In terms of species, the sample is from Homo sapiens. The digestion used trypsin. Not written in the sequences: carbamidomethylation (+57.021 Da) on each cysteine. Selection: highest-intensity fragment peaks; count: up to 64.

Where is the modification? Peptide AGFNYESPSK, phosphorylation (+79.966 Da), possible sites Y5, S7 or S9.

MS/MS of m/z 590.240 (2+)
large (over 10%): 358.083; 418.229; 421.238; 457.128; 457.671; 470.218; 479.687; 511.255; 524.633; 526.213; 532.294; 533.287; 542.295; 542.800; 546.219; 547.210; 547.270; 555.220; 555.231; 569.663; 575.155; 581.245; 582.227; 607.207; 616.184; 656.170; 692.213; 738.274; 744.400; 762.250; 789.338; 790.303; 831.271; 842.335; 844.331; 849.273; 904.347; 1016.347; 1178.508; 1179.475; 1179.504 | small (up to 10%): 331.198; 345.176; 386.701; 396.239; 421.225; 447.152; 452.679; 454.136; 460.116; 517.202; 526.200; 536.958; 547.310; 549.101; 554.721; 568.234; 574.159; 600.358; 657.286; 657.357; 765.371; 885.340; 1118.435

Compatible with y4+ at 418.229, y5+ at 547.270 and b6+ at 762.250: Y5. Not compatible: S7. ion(s): y4+ at 418.229, y5+ at 547.270 and b7+ at 849.273 | fits: Y5 | does not fit: S9. Y5 bears the modification, and the peptide is AGFNY[+79.9663]ESPSK.

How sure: very strong, 99%
Peak annotations: p+ = 1179.475; y7+ = 904.347; y6+ = 790.303; y4+ = 418.229; y5+ = 547.270; y8++ = 526.213; b7+ = 849.273; b7-H2O+ = 831.271; b6+ = 762.250; b5-NH3+ = 616.184; b9-NH3+ = 1016.347; y7++ = 452.679; y8-H2O++ = 517.202; internal NY[+79.9663]ES = 574.159; y3+ = 331.198; y9++ = 554.721